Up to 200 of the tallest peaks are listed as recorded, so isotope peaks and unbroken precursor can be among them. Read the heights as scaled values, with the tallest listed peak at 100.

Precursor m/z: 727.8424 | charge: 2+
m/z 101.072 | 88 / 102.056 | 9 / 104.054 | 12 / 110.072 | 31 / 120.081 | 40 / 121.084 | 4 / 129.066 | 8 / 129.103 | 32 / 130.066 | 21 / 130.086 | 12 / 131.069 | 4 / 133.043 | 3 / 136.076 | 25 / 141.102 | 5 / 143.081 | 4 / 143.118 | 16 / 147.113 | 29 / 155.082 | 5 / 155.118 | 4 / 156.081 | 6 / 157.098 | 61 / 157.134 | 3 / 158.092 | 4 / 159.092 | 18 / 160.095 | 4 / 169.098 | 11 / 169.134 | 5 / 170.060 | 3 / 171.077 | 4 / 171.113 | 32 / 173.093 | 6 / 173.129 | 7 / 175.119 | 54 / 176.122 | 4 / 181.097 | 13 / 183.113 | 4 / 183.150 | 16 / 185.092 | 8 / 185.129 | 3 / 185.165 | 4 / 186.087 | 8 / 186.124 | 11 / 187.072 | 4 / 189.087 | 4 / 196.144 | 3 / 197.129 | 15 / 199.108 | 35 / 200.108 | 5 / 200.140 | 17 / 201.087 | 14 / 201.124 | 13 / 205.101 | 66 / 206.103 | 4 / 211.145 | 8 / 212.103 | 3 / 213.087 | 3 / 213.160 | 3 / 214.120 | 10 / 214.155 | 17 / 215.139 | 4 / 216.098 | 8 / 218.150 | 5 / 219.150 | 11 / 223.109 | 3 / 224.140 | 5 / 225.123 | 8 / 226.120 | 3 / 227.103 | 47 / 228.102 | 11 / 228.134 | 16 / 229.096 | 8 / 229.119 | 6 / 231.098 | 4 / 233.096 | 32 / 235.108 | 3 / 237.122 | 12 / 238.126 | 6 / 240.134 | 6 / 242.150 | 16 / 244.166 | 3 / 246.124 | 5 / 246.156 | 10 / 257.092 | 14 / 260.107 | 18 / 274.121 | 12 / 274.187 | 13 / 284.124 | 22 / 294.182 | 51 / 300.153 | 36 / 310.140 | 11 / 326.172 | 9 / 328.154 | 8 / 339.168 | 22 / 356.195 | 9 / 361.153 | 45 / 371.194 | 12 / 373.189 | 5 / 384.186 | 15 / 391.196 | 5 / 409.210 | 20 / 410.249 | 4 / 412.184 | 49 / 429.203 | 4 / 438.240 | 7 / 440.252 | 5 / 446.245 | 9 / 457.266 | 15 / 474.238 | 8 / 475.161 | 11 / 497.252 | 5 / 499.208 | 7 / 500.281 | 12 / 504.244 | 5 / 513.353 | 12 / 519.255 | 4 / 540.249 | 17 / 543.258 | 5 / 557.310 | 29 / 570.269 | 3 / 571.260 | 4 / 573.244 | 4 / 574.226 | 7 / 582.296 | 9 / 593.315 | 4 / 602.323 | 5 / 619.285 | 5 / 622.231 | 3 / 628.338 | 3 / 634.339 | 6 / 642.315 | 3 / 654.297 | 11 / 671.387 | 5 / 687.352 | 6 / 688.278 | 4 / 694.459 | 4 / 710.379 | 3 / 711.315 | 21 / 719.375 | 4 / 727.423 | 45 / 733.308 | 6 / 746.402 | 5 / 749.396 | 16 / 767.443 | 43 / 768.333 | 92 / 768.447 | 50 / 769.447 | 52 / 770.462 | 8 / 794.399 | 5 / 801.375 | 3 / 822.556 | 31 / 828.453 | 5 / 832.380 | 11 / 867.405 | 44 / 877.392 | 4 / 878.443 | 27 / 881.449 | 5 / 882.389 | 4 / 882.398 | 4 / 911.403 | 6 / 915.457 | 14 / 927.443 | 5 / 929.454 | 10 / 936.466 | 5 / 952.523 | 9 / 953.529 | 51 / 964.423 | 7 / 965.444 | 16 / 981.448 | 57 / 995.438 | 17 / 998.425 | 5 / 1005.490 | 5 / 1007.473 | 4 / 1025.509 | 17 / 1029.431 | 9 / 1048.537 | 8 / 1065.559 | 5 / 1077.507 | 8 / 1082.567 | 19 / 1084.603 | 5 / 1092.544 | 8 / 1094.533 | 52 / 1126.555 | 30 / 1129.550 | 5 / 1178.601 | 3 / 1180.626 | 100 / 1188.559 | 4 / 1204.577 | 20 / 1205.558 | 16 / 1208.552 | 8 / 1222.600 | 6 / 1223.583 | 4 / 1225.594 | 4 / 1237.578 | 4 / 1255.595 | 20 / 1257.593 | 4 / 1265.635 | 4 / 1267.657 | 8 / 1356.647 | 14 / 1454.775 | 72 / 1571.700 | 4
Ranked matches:
- TMQLNVGGNMDFK 99%
Elemental formula: C61H99N17O20S2
Theoretical neutral mass: 1453.6694 Da
Backbone bonds with an ion: 11 of 12
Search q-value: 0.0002
Precursor neutral mass: 1453.670 Da
Labelled peaks: 147.113: y1 +K | 294.182: y2 +F | 409.210: y3 +D | 540.249: y4 +M | 654.297: y5 +N | 711.315: y6 +G | 768.333: y7 +G | 867.405: y8 +V | 981.448: y9 +N | 1094.533: y10 +L | 1222.600: y11 +Q | 233.096: b2 +TM | 361.153: b3 +Q | 474.238: b4 +L | 687.352: b6 +NV | 129.103: y1-H2O | 130.086: y1-NH3 | 391.196: y3-H2O | 964.423: y9-NH3 | 1077.507: y10-NH3 | 1204.577: y11-H2O | 1205.558: y11-NH3 | 570.269: b5-H2O | 571.260: b5-NH3 | 205.101: a2 | 446.245: a4 | 214.120: internal VGG | 229.096: internal GGN | 356.195: internal QLN | 373.189: internal MQL | 101.072: Imm-Q | 104.054: Imm-M | 120.081: Imm-F | 121.084: Imm-F iso1 | 206.103: a2 iso1

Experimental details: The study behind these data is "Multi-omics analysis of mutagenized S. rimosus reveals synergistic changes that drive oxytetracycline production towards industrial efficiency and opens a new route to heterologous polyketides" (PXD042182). This one is from Streptomyces rimosus subsp. rimosus. Multi-omics comparison of wild-type Streptomyces rimosus with a classical-mutagenesis oxytetracycline hyperproducer, and a derivative in which the oxytetracycline cluster was deleted, grown in mannitol minimal medium. Label-free proteomes were taken during the oxytetracycline production phase (24 h) in biological triplicates. The runs here are MaxQuant peak-list partitions that each contain spectra from all samples. Sample conditions: material: cells. Protease for the digest: trypsin. Mass spectrometer: Q Exactive HF. Multiply charged fragments may be listed at their singly charged m/z, since the data were charge-deconvoluted.